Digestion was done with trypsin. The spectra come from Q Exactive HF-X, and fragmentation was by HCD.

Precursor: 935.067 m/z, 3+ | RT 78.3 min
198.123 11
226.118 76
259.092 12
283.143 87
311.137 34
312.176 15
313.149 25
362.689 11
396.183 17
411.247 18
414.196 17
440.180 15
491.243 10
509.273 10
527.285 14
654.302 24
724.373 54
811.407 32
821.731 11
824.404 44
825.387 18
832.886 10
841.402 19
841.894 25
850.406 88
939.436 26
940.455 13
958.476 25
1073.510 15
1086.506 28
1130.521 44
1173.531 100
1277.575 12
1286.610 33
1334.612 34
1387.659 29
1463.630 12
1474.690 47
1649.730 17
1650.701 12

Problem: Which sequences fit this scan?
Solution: FYEEEENGGVWEGFGDFSPTDVHR
Certainty: secure, 99%

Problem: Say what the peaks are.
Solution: 283.143 a2+, 311.137 b2+, 312.176 y2+, 362.689 y6++, 411.247 y3+, 440.180 b3+, 724.373 y6+, 811.407 y7+, 825.387 y14++, 940.455 y8-H2O+, 958.476 y8+, 1073.510 y9+, 1130.521 y10+, 1277.575 y11+, 1334.612 y12+, 1463.630 y13+, 1649.730 y14+
Likely also present: GLPQSTISFDGIYANMR, charge 2, m/z 935.46; its peaks: 654.302 y5+, 824.404 y7+, 939.436 y8+, 1086.506 y9+, 1173.531 y10+, 1286.610 y11+, 1387.659 y12+, 1474.690 y13+